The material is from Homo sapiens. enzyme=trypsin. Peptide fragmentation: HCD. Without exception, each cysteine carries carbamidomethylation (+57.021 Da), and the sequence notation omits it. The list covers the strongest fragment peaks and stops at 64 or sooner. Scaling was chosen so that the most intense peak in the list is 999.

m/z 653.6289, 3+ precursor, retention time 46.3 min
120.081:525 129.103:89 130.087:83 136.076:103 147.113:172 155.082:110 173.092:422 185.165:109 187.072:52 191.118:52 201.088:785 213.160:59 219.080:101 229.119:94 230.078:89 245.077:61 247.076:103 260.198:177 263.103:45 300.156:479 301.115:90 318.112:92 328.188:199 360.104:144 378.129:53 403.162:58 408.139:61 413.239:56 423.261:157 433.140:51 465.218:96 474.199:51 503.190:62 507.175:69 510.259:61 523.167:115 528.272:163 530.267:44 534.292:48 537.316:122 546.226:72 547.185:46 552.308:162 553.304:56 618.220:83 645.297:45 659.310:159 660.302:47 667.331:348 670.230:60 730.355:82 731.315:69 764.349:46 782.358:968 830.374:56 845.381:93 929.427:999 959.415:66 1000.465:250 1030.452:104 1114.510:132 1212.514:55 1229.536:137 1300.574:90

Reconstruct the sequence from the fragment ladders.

With m/z 653.6289 and charge 3+, the precursor has a neutral mass of 1957.865 Da.

From a start of water plus a proton (19.018), the y ions read from the C-terminal end:
y1 147.113: +128.095 = K
y2 260.198: +113.085 = L/I
y3 423.261: +163.063 = Y
y4 552.308: +129.047 = E
y5 667.331: +115.023 = D
y6 782.358: +115.027 = D
y7 929.427: +147.069 = F
y8 1000.465: +71.038 = A
y9 1114.510: +114.045 = N
y10 1229.536: +115.026 = D
y11 1300.574: +71.038 = A
Step from the final y ion to the whole peptide (MH+): 658.30 = a gap that this step does not resolve

Reading the b ions from the N-terminus, with a proton (1.007) as the start:
b2 201.088: +200.081 = maybe A + E; order not shown
b3 300.156: +99.068 = V
b4 413.239: +113.083 = L/I
b5 528.272: +115.033 = D
b6 659.310: +131.038 = M
b(n) 845.381: +186.071 = maybe W, or A + D, or E + G; order not shown
b(n) 959.415: +114.034 = N
b(n) 1030.452: +71.037 = A

These steps get as far as [gap 200.081]VLDMADNAFDDEYLK, leaving the gaps open. Each L may be isoleucine.

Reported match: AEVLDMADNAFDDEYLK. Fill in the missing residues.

- AE: calculated 200.080, observed 200.081
The whole peptide comes to 1957.862 Da, against 1957.865 measured.

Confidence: 99%
Peak labels: [(120.081, "immonium F"), (129.103, "y(1)-18"), (130.087, "y(1)-17"), (136.076, "immonium Y"), (147.113, "y(1)"), (173.092, "a(2)"), (185.165, "int VL-28"), (187.072, "int AD"), (201.088, "b(2)"), (213.160, "int VL"), (219.080, "int DM-28"), (229.119, "int EV"), (230.078, "int DN"), (245.077, "int DE"), (247.076, "int DM"), (260.198, "y(2)"), (263.103, "int FD"), (300.156, "b(3)"), (301.115, "int ADN"), (318.112, "int DMA"), (328.188, "int VLD"), (360.104, "int DDE"), (378.129, "int FDD"), (408.139, "int DEY"), (413.239, "b(4)"), (423.261, "y(3)"), (433.140, "int DMAD"), (465.218, "y(7)^2+"), (507.175, "int FDDE"), (510.259, "b(5)-18"), (523.167, "int DDEY"), (528.272, "b(5)"), (534.292, "y(4)-18"), (552.308, "y(4)"), (659.310, "b(6)"), (667.331, "y(5)"), (764.349, "y(6)-18"), (782.358, "y(6)"), (830.374, "y(14)^2+"), (845.381, "b(8)"), (929.427, "y(7)"), (959.415, "b(9)"), (1000.465, "y(8)"), (1030.452, "b(10)"), (1114.510, "y(9)"), (1212.514, "y(10)-17"), (1229.536, "y(10)"), (1300.574, "y(11)")]